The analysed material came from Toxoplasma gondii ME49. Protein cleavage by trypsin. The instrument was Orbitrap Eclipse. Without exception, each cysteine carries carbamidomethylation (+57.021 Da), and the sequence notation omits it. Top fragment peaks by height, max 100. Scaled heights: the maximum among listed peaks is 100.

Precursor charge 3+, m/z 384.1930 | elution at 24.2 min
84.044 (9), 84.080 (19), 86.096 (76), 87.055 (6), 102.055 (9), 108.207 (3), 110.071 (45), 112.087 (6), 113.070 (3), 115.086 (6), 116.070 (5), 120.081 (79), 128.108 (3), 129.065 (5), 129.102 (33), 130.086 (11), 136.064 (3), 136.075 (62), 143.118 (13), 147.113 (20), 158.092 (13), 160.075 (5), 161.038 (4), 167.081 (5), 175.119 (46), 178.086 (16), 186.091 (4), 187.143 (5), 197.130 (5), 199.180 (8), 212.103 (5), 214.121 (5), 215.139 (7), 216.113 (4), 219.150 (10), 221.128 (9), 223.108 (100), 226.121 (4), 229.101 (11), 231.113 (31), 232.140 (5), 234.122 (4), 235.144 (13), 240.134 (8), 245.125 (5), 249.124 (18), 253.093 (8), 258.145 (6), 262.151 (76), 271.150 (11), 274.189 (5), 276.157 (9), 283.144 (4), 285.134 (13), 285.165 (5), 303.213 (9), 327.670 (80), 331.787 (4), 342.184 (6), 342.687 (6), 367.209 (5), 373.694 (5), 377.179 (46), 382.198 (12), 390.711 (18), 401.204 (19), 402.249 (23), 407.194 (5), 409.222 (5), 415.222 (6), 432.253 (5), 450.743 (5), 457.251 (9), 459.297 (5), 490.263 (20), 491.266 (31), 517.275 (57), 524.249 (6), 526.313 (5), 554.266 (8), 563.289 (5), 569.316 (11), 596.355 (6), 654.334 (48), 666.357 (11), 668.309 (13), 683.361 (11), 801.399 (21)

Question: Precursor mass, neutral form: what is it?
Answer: In daltons, 1149.557, from (m/z − 1.00728) × 3.

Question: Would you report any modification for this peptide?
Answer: No, nothing to report.

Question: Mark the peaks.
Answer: [(175.119, "y1"), (274.189, "y2"), (402.249, "y3"), (517.275, "y4"), (654.334, "y5"), (327.670, "y5++"), (801.399, "y6"), (401.204, "y6++"), (450.743, "y7++"), (158.092, "y1-NH3"), (223.108, "a2"), (253.093, "int. HD"), (285.134, "int. FH"), (84.044, "immonium Q-NH3"), (110.071, "immonium H"), (112.087, "immonium R-NH3"), (120.081, "immonium F"), (136.075, "immonium Y")]

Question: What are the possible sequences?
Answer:
* SYVFHDQVR (0.99)

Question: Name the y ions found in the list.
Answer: y1, y2, y3, y4, y5, y6 and y7.

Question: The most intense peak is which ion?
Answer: m/z 223.108 represents a2, namely the first 2 residues (SY), charge 1+, minus CO.

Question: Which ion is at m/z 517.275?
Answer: For m/z 517.275, the assignment is y4: the last 4 residues (DQVR), charge 1+.

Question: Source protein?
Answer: Glycerol-3-phosphate dehydrogenase [NAD(+)] (TGME49_307570, S8EVM9), residues 496 to 504.